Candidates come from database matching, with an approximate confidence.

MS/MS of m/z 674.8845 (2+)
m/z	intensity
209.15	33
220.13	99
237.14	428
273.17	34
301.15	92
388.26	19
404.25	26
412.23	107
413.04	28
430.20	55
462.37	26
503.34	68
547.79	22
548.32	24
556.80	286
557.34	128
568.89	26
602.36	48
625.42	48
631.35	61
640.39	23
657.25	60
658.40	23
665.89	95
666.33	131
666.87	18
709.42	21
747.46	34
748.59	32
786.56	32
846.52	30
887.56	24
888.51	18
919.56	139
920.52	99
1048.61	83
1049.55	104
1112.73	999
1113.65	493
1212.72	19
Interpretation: VHPQTLAVVQTR
Confidence in the match: secure, 99%
Molecular formula: C59H101N19O17 | Theoretical neutral mass: 1347.7623 Da | Share of listed intensity explained: 67% | Backbone bonds with an ion: 7 of 11 | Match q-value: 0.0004 | Precursor neutral mass: 1347.754 Da | Order not shown by the fragments: P3-Q4, L6-A7, Q10-R12
Labelled peaks: 209.15 a(2); 220.13 b(2)-NH3; 237.14 b(2); 404.25 y(3); 462.37 b(4); 503.34 y(4); 556.80 y(10)²⁺; 602.36 y(5); 625.42 y(11)²⁺; 665.89 prec-H2O²⁺; 747.46 b(7); 786.56 y(7); 846.52 b(8); 887.56 y(8); 1112.73 y(10); 1113.65 y(10) isotope

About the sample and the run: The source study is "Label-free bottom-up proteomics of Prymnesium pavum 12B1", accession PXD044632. The sample under study is from Prymnesium parvum. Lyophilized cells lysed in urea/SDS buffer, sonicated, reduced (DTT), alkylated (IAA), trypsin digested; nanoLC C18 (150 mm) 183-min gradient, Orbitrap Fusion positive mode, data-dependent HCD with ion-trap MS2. Digestion was done with trypsin. Instrument used: Orbitrap Fusion. Fragmentation used: CID. The fragment scans are low resolution (about ±0.5 m/z).